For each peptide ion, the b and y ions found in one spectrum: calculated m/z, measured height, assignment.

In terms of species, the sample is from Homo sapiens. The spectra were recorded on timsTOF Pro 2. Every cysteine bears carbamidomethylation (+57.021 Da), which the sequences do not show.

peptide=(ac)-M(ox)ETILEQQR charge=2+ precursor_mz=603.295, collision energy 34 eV
[303.178,732] "y2" / [319.096,624] "b2" / [420.144,692] "b3" / [431.236,877] "y3" / [533.228,439] "b4" / [560.279,845] "y4" / [673.363,999] "y5" / [786.447,782] "y6" /
[887.495,54] "y7" / [903.413,628] "b7" / [1016.537,402] "y8"

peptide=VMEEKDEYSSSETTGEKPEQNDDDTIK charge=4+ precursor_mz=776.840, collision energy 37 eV
[732.323,644] "b6" / [744.844,999] "y13(2+)" / [795.368,615] "y14(2+)" / [820.368,351] "y7" / [845.892,351] "y15(2+)" / [861.366,438] "b7" / [901.867,549] "b16(2+)" / [910.413,384] "y16(2+)" /
[1024.429,293] "b8" / [1174.522,363] "y10" / [1414.568,95] "b12"

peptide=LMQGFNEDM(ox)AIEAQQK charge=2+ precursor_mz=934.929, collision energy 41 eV
[373.190,706] "b3" / [430.212,220] "b4" / [474.267,977] "y4" / [603.310,886] "y5" / [716.394,486] "y6" / [787.431,306] "y7" / [934.466,999] "y8" / [935.393,320] "b8" /
[1049.493,405] "y9" / [1153.465,671] "b10" / [1439.647,324] "y12"

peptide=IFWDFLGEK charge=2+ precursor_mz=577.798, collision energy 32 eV
[261.160,999] "b2" / [333.177,672] "y3" / [446.261,514] "y4" / [593.329,605] "y5" / [708.356,826] "y6" / [894.436,408] "y7" / [1041.504,423] "y8"

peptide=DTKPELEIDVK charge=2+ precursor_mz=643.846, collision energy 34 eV
[442.230,691] "b4" / [474.292,712] "y4" / [684.356,999] "b6" / [813.399,452] "b7" / [845.461,280] "y7" / [942.514,712] "y8" / [1041.510,616] "b9"

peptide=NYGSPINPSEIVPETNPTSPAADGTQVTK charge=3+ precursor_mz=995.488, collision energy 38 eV
[537.775,695] "y11(2+)" / [633.357,751] "y6" / [636.825,983] "y13(2+)" / [746.347,895] "b7" / [857.418,871] "y17(2+)" / [906.952,471] "y18(2+)" / [963.494,88] "y19(2+)" / [987.511,448] "y10" /
[1120.058,999] "y22(2+)"

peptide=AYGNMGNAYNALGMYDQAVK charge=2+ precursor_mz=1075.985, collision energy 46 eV
[235.108,560] "b2" / [406.172,469] "b4" / [445.277,544] "y4" / [537.213,999] "b5" / [560.304,455] "y5" / [594.234,394] "b6" / [708.277,418] "b7" / [723.367,567] "y6" /
[779.314,102] "b8" / [911.429,255] "y8" / [1024.513,228] "y9" / [1056.420,374] "b10" / [1095.550,370] "y10" / [1127.458,153] "b11" / [1209.593,591] "y11" / [1240.542,88] "b12"

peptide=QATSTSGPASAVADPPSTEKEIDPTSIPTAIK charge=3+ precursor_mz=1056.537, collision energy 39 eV
[489.230,226] "b5" / [529.334,791] "y5" / [927.551,416] "y9" / [959.443,214] "b11" / [962.517,708] "y18(2+)" / [1042.578,999] "y10" / [1063.516,731] "b22(2+)" / [1129.548,583] "b13" /
[1244.575,303] "b14" / [1268.163,684] "y25(2+)" / [1340.190,684] "y27(2+)"

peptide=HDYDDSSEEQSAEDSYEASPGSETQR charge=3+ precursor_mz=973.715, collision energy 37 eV
[387.691,682] "y7(2+)" / [431.207,607] "y8(2+)" / [603.713,520] "b10(2+)" / [620.300,350] "y5" / [646.210,422] "b5" / [656.294,562] "y12(2+)" / [677.321,189] "y6" / [682.747,486] "b12(2+)" /
[733.242,185] "b6" / [747.269,343] "b13(2+)" / [774.374,999] "y7" / [804.782,309] "b14(2+)" / [848.298,562] "b15(2+)" / [861.406,558] "y8" / [929.830,818] "b16(2+)" / [932.443,596] "y9" /
[949.317,532] "b8" / [994.351,735] "b17(2+)" / [1029.870,268] "b18(2+)" / [1061.486,238] "y10" / [1073.386,456] "b19(2+)" / [1078.360,290] "b9" / [1206.418,215] "b10" / [1493.530,283] "b13"

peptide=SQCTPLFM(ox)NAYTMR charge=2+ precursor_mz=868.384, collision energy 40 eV
[376.129,563] "b3" / [407.207,533] "y3" / [477.176,987] "b4" / [570.270,587] "y4" / [641.308,127] "y5" / [755.350,999] "y6" / [834.381,648] "b7" / [902.386,775] "y7" /
[1049.454,466] "y8" / [1166.497,932] "b10" / [1259.591,636] "y10"

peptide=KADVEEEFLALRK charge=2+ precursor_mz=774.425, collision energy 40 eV
[315.166,757] "b3" / [487.335,851] "y4" / [543.277,999] "b5" / [876.530,615] "y7" / [1005.573,603] "y8" / [1134.615,821] "y9"